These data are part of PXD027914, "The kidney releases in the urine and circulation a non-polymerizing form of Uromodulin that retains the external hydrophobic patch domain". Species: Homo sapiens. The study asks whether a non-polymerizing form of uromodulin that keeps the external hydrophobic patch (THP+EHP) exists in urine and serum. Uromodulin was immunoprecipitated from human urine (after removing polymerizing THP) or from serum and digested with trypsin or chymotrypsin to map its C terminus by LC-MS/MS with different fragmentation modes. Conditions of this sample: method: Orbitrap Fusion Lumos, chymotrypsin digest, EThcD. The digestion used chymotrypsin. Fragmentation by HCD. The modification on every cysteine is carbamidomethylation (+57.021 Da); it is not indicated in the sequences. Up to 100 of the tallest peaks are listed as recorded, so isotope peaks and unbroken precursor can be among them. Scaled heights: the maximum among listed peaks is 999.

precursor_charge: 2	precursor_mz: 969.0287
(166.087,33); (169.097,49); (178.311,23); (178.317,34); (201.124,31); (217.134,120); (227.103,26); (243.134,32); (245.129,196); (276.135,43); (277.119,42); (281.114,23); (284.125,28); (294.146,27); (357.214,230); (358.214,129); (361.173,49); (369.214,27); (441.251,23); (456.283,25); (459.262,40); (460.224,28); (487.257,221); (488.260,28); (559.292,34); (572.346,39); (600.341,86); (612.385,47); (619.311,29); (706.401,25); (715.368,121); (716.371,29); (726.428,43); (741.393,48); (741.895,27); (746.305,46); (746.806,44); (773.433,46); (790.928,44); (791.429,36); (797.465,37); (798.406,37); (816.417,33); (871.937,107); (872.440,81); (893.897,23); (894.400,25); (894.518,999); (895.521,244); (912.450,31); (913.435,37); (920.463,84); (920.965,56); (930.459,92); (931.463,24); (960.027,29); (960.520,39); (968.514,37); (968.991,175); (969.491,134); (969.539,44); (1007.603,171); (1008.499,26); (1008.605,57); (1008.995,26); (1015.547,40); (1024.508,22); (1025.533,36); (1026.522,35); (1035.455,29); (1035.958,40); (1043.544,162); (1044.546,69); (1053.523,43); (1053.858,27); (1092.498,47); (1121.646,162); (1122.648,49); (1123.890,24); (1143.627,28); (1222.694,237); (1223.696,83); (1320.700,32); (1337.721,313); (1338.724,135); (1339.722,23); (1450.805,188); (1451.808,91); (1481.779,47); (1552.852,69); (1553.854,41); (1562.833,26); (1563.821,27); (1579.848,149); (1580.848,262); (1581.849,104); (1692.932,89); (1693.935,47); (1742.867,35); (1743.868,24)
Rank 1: PFLELDTNLPANRVPAGL
Probability: 99%
Modified residues: none; Calculated mass: 1936.0418 Da; Precursor neutral mass: 1936.043 Da
Peak assignments:
  169.10 int PA
  217.13 a2
  243.13 int LE
  245.13 b2
  357.21 y4
  456.28 y5
  459.26 a4
  487.26 b4
  488.26 b4 iso1
  572.35 a5
  600.34 b5
  612.39 y6
  715.37 b6
  716.37 b6 iso1
  726.43 y7
  741.39 b13(2+)
  741.90 b13(2+) iso1
  790.93 b14(2+)
  791.43 b14(2+) iso1
  797.47 y8
  798.41 b7-H2O
  816.42 b7
  894.52 y9
  895.52 y9 iso1
  912.45 b8-H2O
  913.44 b8-NH3
  930.46 b8
  931.46 b8 iso1
  960.03 p-H2O(2+)
  960.52 p-NH3(2+)
  1007.60 y10
  1008.61 y10 iso1
  1015.55 a9
  1025.53 b9-H2O
  1026.52 b9-NH3
  1043.54 b9
  1044.55 b9 iso1
  1121.65 y11
  1122.65 y11 iso1
  1222.69 y12
  1223.70 y12 iso1
  1320.70 y13-NH3
  1337.72 y13
  1338.72 y13 iso1
  1339.72 y13 iso2
  1450.81 y14
  1451.81 y14 iso1
  1481.78 b13
  1552.85 a14
  1553.85 a14 iso1
  1562.83 b14-H2O
  1563.82 b14-NH3
  1579.85 y15
  1580.85 b14
  1581.85 b14 iso1
  1692.93 y16
  1693.94 y16 iso1